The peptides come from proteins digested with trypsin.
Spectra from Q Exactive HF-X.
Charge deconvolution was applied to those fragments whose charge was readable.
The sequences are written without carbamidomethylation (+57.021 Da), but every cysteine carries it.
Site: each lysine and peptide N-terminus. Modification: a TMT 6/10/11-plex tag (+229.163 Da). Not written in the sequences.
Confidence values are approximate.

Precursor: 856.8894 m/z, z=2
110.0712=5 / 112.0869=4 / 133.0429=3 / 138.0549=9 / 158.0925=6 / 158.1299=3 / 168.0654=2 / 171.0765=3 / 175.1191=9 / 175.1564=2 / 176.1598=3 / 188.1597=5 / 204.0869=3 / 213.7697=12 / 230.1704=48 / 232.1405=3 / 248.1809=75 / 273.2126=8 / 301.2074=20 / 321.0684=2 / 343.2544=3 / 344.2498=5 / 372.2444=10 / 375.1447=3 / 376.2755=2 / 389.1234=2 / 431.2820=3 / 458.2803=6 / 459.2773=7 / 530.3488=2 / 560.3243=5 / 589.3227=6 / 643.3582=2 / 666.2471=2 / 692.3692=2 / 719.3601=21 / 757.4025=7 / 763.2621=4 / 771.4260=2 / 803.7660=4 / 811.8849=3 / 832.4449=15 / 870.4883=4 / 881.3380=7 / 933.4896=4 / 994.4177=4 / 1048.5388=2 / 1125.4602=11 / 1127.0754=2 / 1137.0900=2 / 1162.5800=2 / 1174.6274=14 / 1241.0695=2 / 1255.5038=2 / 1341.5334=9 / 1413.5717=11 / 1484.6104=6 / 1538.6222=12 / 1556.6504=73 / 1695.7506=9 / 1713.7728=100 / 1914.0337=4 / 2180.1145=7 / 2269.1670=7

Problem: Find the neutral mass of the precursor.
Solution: Result 1711.764 Da; calc: (m/z − 1.00728) × 2.

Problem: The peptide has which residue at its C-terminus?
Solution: R, arginine.

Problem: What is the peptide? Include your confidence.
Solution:
1) AASEMLTNNCCGR - very strong

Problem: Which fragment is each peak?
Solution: imm. R-NH3 (112.0869), imm. C(cam) (133.0429), y1-NH3+ (158.0925), y1+ (175.1191), cleaved tag (230.1704), y2+ (232.1405), a1+ (273.2126), b1+ (301.2074), a2+ (344.2498), b2+ (372.2444), y3-NH3+ (375.1447), int NNC (389.1234), a3+ (431.2820), b3+ (459.2773), y5+ (666.2471), b5+ (719.3601), y6-NH3+ (763.2621), b6+ (832.4449), y7+ (881.3380), b7+ (933.4896), y8+ (994.4177), y9+ (1125.4602), y11+ (1341.5334)